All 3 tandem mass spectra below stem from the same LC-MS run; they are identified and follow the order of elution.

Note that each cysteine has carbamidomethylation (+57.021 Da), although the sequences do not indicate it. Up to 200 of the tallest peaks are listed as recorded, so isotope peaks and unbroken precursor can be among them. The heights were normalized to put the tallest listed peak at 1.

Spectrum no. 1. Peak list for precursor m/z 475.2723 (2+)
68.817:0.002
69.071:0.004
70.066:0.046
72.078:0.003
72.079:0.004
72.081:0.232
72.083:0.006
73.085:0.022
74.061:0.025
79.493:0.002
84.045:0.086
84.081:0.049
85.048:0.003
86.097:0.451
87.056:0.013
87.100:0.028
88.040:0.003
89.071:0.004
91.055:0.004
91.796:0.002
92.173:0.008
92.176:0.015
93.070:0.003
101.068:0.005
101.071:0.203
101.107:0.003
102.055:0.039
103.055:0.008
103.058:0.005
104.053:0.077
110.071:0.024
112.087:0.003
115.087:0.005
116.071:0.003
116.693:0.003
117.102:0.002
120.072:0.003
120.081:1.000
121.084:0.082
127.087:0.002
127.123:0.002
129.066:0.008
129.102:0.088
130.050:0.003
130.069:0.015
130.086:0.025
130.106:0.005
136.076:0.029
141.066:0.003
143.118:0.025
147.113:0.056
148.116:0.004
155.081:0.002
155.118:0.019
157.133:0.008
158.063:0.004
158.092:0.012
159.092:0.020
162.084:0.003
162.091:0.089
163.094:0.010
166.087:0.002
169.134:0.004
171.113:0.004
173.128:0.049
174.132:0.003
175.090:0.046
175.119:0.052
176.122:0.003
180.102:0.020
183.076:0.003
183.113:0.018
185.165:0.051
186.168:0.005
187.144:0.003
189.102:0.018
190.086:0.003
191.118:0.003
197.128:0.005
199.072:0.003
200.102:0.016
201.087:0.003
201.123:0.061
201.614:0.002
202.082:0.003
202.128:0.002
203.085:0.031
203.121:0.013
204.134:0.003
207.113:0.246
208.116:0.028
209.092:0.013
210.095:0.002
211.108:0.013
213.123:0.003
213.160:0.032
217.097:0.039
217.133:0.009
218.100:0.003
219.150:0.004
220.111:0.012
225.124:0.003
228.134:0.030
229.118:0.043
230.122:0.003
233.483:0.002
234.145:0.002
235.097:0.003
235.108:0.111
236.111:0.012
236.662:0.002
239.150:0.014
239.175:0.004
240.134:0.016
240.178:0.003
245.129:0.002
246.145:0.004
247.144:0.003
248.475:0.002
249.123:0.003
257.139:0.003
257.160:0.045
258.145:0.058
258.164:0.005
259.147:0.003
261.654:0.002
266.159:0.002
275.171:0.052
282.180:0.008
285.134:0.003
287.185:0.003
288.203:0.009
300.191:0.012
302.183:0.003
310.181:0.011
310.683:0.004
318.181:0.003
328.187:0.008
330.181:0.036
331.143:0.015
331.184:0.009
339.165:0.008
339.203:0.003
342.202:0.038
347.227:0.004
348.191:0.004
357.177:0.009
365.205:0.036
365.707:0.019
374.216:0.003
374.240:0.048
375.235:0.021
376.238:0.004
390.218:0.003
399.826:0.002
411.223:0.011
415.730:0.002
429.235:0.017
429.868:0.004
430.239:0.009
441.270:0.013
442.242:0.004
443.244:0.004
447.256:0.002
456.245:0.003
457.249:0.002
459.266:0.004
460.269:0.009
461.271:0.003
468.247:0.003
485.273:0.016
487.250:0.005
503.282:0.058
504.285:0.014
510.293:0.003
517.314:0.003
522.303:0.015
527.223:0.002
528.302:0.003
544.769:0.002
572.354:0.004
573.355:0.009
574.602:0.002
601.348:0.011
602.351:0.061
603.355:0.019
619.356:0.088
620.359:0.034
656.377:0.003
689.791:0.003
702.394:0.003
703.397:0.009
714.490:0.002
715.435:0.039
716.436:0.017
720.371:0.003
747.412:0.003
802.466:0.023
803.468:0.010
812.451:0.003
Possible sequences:
- FSLVEVQK [confident, 99%]
Modified residues: none
Precursor neutral mass: 948.530 Da
Interpreted peaks: Imm-F = 120.081, Imm-L/I = 86.097, a2 = 207.113, Imm-V = 72.081, Imm-Q = 101.071, b2 = 235.108, y1-H2O = 129.102, Imm-E-H2O = 84.045, Imm-F iso1 = 121.084, int SL = 201.123, y5 = 602.351, y4 = 503.282, y2-NH3 = 258.145, y1 = 147.113, y2 = 275.171, int LV-CO = 185.165, Imm-K-NH3 = 84.081, int SL-CO = 173.128, y3 = 374.240, y2-H2O = 257.160, int VE = 229.118, y6 = 715.435, b2-H2O = 217.097, Imm-E = 102.055, int LVE = 342.202, b3-H2O = 330.181, int LV = 213.160, int VQ = 228.134, a2 iso1 = 208.116, Imm-L/I iso1 = 87.100, y1-NH3 = 130.086, y7 = 802.466, Imm-V iso1 = 73.085, y5 iso1 = 603.355, int SL-H2O = 183.113, int SLVE = 429.235, y6 iso1 = 716.436, y4-H2O = 485.273, y4 iso1 = 504.285, int VE-H2O = 211.108, int LVEV = 441.270, b2 iso1 = 236.111, int SLV = 300.191, y7 iso1 = 803.468, int EVQ = 357.177, b3-H2O iso1 = 331.184, int SLVE iso1 = 430.239, int VEV = 328.187, int SLV-H2O = 282.180, int EVQ-H2O = 339.165, y2-H2O iso1 = 258.164, Imm-E iso1 = 103.058, int LV-CO iso1 = 186.168, y1 iso1 = 148.116, b3 = 348.191, int VE iso1 = 230.122, y2-NH3 iso1 = 259.147, b2-H2O iso1 = 218.100, int VEVQ = 456.245, Imm-K = 101.107, int SL-CO iso1 = 174.132, Imm-E-H2O iso1 = 85.048, b4 = 447.256, int SL iso1 = 202.128
Probable co-eluting peptide: MAQPFSLR (2+), giving y1 = 175.119, b2 = 203.085, y2 = 288.203, b3 = 331.143, y3 = 375.235, y4 = 522.303, y5 = 619.356, y6 = 747.412

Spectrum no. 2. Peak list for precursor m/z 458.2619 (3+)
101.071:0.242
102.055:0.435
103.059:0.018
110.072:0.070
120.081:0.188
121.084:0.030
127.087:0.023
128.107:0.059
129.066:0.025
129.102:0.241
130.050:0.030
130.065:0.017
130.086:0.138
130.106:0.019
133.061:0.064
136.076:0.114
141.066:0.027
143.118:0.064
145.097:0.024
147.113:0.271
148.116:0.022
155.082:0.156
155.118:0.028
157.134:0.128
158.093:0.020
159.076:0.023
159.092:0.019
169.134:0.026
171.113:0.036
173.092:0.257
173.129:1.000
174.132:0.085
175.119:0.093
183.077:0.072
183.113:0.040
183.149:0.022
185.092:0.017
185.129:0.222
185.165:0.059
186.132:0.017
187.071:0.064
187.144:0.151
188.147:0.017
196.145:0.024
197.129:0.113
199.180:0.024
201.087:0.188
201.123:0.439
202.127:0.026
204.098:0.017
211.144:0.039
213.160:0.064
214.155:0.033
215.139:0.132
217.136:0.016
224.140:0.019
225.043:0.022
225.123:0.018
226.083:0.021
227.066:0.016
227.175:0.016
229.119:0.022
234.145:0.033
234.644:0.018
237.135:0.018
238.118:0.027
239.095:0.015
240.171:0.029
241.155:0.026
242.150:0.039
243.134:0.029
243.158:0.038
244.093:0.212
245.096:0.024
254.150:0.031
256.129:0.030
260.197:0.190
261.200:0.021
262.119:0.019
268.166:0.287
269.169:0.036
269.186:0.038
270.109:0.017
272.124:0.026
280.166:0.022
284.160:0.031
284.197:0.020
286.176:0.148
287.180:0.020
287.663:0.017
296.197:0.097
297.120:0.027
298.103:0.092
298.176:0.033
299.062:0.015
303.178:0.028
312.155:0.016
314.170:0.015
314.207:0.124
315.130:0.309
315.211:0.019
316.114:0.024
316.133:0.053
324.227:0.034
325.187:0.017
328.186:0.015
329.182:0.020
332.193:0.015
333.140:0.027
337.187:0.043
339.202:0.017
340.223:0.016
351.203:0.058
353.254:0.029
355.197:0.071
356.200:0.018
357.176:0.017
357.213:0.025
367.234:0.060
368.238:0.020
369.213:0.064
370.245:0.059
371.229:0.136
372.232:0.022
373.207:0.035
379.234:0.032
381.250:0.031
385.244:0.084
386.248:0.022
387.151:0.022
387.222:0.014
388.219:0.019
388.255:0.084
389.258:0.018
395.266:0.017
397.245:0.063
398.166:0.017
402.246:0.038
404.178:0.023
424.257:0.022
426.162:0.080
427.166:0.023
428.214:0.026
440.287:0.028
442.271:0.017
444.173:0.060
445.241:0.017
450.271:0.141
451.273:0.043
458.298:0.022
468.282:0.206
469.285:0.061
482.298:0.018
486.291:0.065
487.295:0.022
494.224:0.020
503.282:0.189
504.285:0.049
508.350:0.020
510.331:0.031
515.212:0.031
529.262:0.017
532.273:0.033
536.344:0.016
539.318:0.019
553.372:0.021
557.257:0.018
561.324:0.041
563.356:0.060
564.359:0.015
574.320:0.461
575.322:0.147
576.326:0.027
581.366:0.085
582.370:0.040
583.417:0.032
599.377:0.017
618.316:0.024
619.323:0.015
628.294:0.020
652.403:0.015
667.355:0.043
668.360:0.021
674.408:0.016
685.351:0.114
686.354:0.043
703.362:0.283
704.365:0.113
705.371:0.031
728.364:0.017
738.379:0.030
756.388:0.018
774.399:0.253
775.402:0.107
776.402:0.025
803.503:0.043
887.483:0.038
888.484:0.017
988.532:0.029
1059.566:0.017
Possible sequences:
- TVIATLAEADQIK [confident, 99%]
Modified residues: none
Precursor neutral mass: 1371.764 Da
Interpreted peaks: a2 = 173.129, y5 = 574.320, b2 = 201.123, Imm-E = 102.055, int ADQ = 315.130, int IAT-H2O = 268.166, y6 = 703.362, y1 = 147.113, int AT = 173.092, y7 = 774.399, Imm-Q = 101.071, y1-H2O = 129.102, int IA = 185.129, int DQ = 244.093, b5-H2O = 468.282, y2 = 260.197, y4 = 503.282, int AE = 201.087, int AT-H2O = 155.082, int TL-CO = 187.144, int IAT = 286.176, y5 iso1 = 575.322, y1-NH3 = 130.086, y3-NH3 = 371.229, int TL = 215.139, int IA-CO = 157.134, b3 = 314.207, y6-H2O = 685.351, y6 iso1 = 704.365, int TL-H2O = 197.129, y7 iso1 = 775.402, b3-H2O = 296.197, int EAD-H2O = 298.103, b6-H2O = 581.366, a2 iso1 = 174.132, y3 = 388.255, b4 = 385.244, int AE-H2O = 183.077, b5 = 486.291, int AD = 187.071, int VI = 213.160, b5-H2O iso1 = 469.285, int EADQ = 444.173, b4-H2O = 367.234, int VI-CO = 185.165, y3-H2O = 370.245, int ADQ iso1 = 316.133, y4 iso1 = 504.285, y6-H2O iso1 = 686.354, b6-H2O iso1 = 582.370, b2-H2O = 183.113, int QI = 242.150, y8 = 887.483, int IAT-H2O iso1 = 269.169, int QI-CO = 214.155, y6 iso2 = 705.371, y9 = 988.532, y5 iso2 = 576.326, int AEA = 272.124, b2 iso1 = 202.127, int ADQI = 428.214, int ATLA = 357.213, y7 iso2 = 776.402, int AT-CO = 145.097, int DQ iso1 = 245.096, int EAD = 316.114, int AD-CO = 159.076, b5 iso1 = 487.295, int AEAD = 387.151, b4 iso1 = 386.248, y1 iso1 = 148.116, y3-NH3 iso1 = 372.232, a5 = 458.298, y2 iso1 = 261.200, int IAT iso1 = 287.180, int VIA = 284.197, b4-H2O iso1 = 368.238, b3 iso1 = 315.211, y7-H2O = 756.388, Imm-E iso1 = 103.059, y3 iso1 = 389.258, y5 2+ = 287.663, y8 iso1 = 888.484, y10 = 1059.566, int DQI = 357.176, int IA iso1 = 186.132, b6 = 599.377, int TL-CO iso1 = 188.147, b7-H2O = 652.403, int LAE = 314.170

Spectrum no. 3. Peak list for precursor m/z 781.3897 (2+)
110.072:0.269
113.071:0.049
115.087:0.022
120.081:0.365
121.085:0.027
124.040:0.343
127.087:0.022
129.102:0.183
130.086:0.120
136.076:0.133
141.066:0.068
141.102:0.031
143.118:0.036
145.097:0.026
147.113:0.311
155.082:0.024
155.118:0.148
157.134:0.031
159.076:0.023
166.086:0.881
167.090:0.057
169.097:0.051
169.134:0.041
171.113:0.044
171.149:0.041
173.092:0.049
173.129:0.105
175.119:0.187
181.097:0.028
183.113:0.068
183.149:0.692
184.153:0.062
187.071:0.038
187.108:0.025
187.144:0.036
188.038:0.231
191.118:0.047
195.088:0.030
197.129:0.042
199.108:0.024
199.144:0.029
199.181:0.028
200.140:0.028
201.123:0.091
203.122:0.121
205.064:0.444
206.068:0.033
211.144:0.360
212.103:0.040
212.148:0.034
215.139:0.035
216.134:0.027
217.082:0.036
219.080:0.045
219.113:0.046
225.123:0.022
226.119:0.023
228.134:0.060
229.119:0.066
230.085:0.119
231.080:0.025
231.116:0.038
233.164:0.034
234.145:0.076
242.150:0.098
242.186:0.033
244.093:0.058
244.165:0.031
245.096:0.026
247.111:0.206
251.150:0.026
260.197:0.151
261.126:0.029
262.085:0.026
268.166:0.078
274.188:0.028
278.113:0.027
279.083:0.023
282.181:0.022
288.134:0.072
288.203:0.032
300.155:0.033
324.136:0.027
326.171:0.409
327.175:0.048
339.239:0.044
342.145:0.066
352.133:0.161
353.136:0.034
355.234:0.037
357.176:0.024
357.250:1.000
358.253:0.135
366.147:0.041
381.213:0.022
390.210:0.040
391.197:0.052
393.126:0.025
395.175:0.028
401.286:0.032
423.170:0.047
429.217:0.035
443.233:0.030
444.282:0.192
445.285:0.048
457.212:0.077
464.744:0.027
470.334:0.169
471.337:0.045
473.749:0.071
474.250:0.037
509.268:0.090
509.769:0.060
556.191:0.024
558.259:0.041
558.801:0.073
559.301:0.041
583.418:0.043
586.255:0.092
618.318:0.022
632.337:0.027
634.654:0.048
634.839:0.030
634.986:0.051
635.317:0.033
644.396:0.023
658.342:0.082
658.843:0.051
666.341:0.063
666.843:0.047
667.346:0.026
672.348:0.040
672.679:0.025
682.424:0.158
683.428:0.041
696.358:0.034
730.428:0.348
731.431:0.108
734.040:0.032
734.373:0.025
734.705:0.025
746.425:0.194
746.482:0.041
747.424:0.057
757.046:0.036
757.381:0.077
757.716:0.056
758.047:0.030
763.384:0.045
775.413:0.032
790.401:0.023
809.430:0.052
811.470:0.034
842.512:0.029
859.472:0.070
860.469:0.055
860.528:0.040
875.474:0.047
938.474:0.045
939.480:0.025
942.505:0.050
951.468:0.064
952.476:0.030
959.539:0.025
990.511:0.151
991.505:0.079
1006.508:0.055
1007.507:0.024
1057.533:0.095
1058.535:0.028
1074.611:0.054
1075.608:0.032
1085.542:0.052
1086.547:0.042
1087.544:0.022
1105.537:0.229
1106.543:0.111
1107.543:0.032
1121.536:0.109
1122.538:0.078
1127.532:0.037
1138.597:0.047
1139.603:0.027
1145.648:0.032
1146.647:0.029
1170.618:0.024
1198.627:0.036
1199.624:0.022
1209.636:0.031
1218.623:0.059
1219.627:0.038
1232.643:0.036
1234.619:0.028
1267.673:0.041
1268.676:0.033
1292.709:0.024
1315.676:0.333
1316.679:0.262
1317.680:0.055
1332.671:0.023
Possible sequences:
- VM[+15.9949]PLDMEPTMLLR [fairly confident, 90%]
Modified residues: oxidation on M2
Precursor neutral mass: 1560.765 Da
Interpreted peaks: y6 = 730.428, y11 = 1315.676, y11 iso1 = 1316.679, y9 = 1105.537, b2 = 247.111, y1 = 175.119, y8 = 990.511, y9 iso1 = 1106.543, y6 iso1 = 731.431, y11 2+ = 658.342, y7 = 859.472, b2-CH4SO = 183.113, y10 = 1218.623, y11 iso2 = 1317.680, y7 iso1 = 860.469, y11 2+ iso1 = 658.843, y10 iso1 = 1219.627, y3 = 401.286, y9 iso2 = 1107.543, y2 = 288.203
Probable co-eluting peptide: GM[+15.9949]FAM[+15.9949]MNYLLPLK (2+), giving y1 = 147.113, b2 = 205.064, y2 = 260.197, b3 = 352.133, y3 = 357.250, b4 = 423.170, y4 = 470.334, y5 = 583.418, y6 = 746.482, y7 = 860.528, y9 = 1138.597, y10 = 1209.636

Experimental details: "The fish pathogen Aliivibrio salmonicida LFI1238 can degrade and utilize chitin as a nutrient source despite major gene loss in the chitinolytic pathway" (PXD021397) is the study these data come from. The sample was sourced from Aliivibrio salmonicida LFI1238. Sample details: strain: LFI1238; medium: minimal medium with 1% beta-chitin as sole carbon source; time: mid-exponential phase. The sample was digested using trypsin. Acquisition details: instrument Q Exactive, fragmentation HCD.